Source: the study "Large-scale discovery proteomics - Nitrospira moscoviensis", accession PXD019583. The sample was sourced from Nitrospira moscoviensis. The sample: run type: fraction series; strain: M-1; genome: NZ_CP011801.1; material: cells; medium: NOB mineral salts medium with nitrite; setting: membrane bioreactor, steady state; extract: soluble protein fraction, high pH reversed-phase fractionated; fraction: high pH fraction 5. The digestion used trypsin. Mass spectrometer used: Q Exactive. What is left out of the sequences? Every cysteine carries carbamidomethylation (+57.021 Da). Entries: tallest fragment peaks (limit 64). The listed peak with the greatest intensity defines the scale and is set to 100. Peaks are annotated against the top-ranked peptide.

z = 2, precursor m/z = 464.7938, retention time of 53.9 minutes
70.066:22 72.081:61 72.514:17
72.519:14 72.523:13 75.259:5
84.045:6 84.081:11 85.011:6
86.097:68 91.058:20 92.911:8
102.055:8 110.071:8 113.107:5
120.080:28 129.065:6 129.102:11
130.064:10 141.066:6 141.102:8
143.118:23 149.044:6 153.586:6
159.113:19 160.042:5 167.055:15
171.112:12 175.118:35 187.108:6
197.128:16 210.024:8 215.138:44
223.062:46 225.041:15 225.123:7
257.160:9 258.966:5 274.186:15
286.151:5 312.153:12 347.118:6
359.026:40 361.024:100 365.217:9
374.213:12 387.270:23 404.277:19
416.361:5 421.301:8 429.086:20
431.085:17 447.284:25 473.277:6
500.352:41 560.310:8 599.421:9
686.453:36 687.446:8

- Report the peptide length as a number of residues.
  8 residues long.

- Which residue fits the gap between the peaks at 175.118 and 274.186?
  It works out to 99.068, which fits valine (V) (residue mass 99.068).

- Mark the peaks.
  175.118 is y1 +R; 274.186 is y2 +V; 387.270 is y3 +I; 500.352 is y4 +L; 599.421 is y5 +V; 686.453 is y6 +S; 257.160 is y2-NH3; 225.123 is b2-H2O; 312.153 is b3-H2O; 102.055 is a1; 215.138 is a2; 72.081 is imm. V; 84.045 is imm. E-H2O; 86.097 is imm. L/I

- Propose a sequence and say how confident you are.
  ELSVLIVR (confidence 99%)

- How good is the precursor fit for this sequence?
  Expected m/z 464.7949; deviation -2.4 ppm.

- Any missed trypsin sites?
  The peptide contains none.

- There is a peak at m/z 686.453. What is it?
  At m/z 686.453: y6, corresponding to the last 6 residues (SVLIVR), charge 1+.